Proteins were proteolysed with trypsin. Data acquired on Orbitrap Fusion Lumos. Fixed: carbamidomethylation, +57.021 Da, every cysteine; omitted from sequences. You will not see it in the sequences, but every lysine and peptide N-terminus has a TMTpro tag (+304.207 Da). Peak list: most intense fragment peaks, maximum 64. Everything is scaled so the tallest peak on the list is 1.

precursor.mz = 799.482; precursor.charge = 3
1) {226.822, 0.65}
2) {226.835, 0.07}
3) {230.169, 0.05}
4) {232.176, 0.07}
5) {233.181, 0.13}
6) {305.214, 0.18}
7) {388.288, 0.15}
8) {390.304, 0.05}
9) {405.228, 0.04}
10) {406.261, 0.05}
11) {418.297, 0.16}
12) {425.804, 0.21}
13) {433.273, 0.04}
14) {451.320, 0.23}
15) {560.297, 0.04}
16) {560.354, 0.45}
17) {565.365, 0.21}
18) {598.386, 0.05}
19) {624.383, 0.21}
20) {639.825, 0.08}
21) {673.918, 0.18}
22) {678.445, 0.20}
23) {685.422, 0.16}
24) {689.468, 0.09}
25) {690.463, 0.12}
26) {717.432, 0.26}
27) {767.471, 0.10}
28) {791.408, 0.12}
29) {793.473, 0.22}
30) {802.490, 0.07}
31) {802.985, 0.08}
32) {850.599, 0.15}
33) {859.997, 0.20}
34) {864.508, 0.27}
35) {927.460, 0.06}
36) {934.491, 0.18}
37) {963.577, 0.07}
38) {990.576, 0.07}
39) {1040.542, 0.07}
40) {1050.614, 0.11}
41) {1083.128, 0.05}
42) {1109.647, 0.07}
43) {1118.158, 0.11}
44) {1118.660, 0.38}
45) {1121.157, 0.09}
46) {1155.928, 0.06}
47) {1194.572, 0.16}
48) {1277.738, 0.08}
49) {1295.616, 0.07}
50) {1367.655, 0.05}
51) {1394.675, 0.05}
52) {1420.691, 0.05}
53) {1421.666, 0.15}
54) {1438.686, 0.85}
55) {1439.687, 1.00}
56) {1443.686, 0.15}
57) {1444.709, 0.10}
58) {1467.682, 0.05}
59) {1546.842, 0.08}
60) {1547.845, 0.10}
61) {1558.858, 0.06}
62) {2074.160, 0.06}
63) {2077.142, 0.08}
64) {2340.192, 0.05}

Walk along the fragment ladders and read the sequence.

The precursor ion (m/z 799.482, charge 3+) has a neutral mass of 2395.424 Da.

y ions, from the C-terminus, starting at water plus a proton (19.018):
y1 451.320: +432.302 = K(+304.21)
y2 565.365: +114.045 = N
y3 678.445: +113.080 = L/I
y4 793.473: +115.028 = D
y5 864.508: +71.035 = A
y6 963.577: +99.069 = V
y7 1050.614: +87.037 = S
y9 1277.738: +227.124 = a gap (could be A + R, or L/I + N, or Q + V, in either order)
y? 1546.842: +269.104 = a stretch of undetermined residues
From the end of the y ladder to the whole peptide (MH+): 849.59 = a gap (could be K(+304.21) + L/I, after taking off the terminal +304.21, in either order)

Stepping through the b ions from the N-terminus, beginning from a proton (1.007):
b1 418.297: +417.290 = L/I with the terminal +304.21
b2 850.599: +432.302 = K(+304.21)

Result: LK[269.104][227.124]SVADLNK, incomplete where a mass is shown. L stands for leucine or isoleucine, which have the same mass.

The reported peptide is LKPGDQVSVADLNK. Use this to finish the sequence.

Gap 269.104 -> PGD (269.101)
Gap 227.124 -> QV (227.127)
The peptide's calculated mass is 2395.426 Da.

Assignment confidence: 99%
Fragment assignments:
  560.35 b5 2+
  864.51 y5
  717.43 b8 2+
  451.32 y1
  793.47 y4
  425.80 b2 2+
  565.37 y2
  624.38 b6 2+
  860.00 b11 2+
  678.45 y3
  673.92 b7 2+
  305.21 cleaved tag
  418.30 b1
  850.60 b2
  1050.61 y7
  1547.85 y12 M+1
  1277.74 y9
  802.99 b10 2+ M+1
  1546.84 y12
  963.58 y6
  802.49 b10 2+
  390.30 a1